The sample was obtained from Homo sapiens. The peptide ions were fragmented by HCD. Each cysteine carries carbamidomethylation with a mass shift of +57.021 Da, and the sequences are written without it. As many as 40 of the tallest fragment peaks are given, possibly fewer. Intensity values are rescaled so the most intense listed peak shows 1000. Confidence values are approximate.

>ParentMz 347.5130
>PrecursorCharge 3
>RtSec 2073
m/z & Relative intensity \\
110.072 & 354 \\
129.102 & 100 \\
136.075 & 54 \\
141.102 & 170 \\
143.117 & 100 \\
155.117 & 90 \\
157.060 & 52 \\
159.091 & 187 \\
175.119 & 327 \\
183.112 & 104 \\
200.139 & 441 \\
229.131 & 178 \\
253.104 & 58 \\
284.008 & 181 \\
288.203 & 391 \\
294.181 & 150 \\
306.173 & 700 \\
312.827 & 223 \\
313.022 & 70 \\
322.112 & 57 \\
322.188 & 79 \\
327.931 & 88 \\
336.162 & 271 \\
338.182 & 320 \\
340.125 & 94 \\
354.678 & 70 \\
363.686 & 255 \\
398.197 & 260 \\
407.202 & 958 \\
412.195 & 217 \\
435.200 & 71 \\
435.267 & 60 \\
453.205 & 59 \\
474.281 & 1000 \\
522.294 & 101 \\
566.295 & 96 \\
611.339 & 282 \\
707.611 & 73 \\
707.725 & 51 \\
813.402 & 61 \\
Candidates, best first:
  NISDHWIR: 99%
Explained intensity: 67% | Observed mass: 1039.517 Da | Order not fixed by the main ion series: N1-I2
Ion assignments: H immonium (110.072), W immonium (159.091), y(1) (175.119), a(2) (200.139), y(3)-17^2+ (229.131), y(2) (288.203), y(4)^2+ (306.173), internal-SDH-18 (322.112), internal-SDH (340.125), y(5)-18^2+ (354.678), y(5)^2+ (363.686), y(6)-18^2+ (398.197), y(6)^2+ (407.202), internal-ISDH (453.205), y(3) (474.281), y(4) (611.339), y(6) (813.402)